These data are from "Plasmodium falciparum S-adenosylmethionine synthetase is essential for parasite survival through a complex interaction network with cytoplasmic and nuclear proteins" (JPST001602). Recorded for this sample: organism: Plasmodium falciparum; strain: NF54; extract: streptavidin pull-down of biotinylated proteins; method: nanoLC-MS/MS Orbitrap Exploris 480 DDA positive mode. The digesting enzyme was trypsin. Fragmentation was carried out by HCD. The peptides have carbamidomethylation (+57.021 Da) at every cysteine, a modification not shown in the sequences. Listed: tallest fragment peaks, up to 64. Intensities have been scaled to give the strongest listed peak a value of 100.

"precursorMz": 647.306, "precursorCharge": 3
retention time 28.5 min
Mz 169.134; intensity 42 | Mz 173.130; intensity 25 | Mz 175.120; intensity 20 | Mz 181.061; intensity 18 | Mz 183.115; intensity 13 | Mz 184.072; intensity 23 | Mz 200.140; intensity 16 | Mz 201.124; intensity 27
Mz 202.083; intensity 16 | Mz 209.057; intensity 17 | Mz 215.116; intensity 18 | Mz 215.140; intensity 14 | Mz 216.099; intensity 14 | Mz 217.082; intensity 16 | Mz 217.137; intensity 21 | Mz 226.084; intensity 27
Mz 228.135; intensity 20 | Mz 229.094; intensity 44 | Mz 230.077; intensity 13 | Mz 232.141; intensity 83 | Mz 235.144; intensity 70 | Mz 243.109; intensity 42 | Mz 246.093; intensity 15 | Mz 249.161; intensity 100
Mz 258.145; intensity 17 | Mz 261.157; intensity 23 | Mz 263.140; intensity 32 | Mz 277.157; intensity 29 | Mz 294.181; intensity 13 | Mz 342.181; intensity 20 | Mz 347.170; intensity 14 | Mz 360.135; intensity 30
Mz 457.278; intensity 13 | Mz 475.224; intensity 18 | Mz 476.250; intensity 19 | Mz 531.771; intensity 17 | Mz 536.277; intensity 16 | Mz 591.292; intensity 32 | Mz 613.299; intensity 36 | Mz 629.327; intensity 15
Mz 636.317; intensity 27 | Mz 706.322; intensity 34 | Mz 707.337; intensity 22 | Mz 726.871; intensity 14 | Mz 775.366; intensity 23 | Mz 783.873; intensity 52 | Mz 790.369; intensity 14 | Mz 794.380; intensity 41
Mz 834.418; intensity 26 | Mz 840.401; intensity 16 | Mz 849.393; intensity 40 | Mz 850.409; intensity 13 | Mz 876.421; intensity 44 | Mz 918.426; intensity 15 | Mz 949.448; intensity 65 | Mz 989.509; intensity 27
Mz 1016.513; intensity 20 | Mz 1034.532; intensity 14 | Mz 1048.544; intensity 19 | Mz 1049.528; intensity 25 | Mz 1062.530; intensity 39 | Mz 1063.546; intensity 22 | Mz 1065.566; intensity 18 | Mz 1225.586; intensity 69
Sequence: NQMNNIYIDKDMLDGR
P(correct): 99%
Competing matches: nothing close
Molecular formula: C80H130N24O28S2
Backbone bonds with an ion: 12 of 15
Measured neutral mass: 1938.896 Da
Fragment matches:
* 232.141 = y2
* 1225.586 = y10
* 949.448 = y8
* 783.873 = y13^2+
* 243.109 = b2
* 849.393 = y14^2+
* 1062.530 = y9
* 613.299 = y10^2+
* 706.322 = y6
* 591.292 = y5
* 360.135 = int. MNN
* 226.084 = b2-NH3
* 834.418 = y7
* 775.366 = y13-NH3^2+
* 342.181 = int. NNI
* 175.120 = y1
* 475.224 = y8^2+
* 215.116 = a2
* 531.771 = y9^2+
* 840.401 = y14-H2O^2+
* 347.170 = y3
* 726.871 = y12^2+